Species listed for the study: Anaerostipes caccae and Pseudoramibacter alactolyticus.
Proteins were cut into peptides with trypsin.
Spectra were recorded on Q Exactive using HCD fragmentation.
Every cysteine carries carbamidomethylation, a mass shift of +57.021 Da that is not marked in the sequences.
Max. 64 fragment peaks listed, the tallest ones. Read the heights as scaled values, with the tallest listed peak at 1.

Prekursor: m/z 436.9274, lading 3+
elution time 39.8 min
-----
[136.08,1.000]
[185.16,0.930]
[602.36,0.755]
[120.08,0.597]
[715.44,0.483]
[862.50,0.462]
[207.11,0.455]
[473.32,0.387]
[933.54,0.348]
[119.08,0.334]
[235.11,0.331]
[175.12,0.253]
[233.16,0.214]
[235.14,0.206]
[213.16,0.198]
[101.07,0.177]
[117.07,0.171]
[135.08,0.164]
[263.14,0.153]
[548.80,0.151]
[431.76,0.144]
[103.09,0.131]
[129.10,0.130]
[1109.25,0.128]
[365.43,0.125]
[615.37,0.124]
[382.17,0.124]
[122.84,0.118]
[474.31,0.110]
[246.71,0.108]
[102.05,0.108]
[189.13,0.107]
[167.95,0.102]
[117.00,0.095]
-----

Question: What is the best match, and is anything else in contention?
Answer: IVYAFIEGLKR
Estimated confidence: very high

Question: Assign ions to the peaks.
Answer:
| m/z | ion |
|---|---|
| 175.12 | y1 |
| 473.32 | y4 |
| 602.36 | y5 |
| 715.44 | y6 |
| 862.50 | y7 |
| 431.76 | y7++ |
| 933.54 | y8 |
| 548.80 | y9++ |
| 213.16 | b2 |
| 185.16 | a2 |
| 207.11 | int. YA-CO |
| 235.11 | int. YA |
| 235.14 | int. VY-CO |
| 263.14 | int. VY |
| 382.17 | int. YAF |
| 102.05 | Imm-E |
| 120.08 | Imm-F |
| 136.08 | Imm-Y |